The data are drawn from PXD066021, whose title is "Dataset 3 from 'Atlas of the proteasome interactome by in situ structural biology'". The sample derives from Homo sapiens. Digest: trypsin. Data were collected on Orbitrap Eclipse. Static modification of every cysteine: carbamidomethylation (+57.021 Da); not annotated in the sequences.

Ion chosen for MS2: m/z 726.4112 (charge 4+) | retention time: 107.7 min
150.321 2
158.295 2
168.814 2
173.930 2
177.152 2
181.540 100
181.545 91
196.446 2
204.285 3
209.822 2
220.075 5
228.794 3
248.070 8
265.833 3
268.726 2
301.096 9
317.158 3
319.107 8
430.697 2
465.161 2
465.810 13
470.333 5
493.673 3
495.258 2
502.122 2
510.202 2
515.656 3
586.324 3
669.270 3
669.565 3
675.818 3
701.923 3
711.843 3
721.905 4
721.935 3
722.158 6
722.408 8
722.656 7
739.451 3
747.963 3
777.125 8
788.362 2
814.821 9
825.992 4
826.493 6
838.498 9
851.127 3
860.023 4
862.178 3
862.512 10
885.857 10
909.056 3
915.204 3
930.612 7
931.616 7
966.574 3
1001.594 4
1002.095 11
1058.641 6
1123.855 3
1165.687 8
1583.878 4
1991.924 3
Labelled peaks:
y4: 470.333
y8: 930.612
y8²⁺: 465.810
y15²⁺: 909.056
y17²⁺: 1001.594
y20³⁺: 777.125
y21³⁺: 814.821
y22³⁺: 838.498
y23³⁺: 862.178
y24³⁺: 885.857
b2: 248.070
b3: 319.107
b8: 788.362
b3-H2O: 301.096
a2: 220.075
p-H2O⁴⁺: 721.905
p-NH3⁴⁺: 722.158
p-NH3⁴⁺+i: 722.408
p-NH3⁴⁺+2i: 722.656
y8+i: 931.616
Proposed peptide: CSAAALDVLANVFREELLPHLLPLLK (0.90)
Modified residues: only the fixed ones; Monoisotopic mass: 2901.6150 Da; Intensity explained: 29%; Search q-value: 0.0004; From protein: Transportin-2 (TNPO2, O14787); Taxon: Homo sapiens; Residues the ladder does not order: C1-S2, D7-V8, A10-N11, V12-L18, P19-L22, P23-K26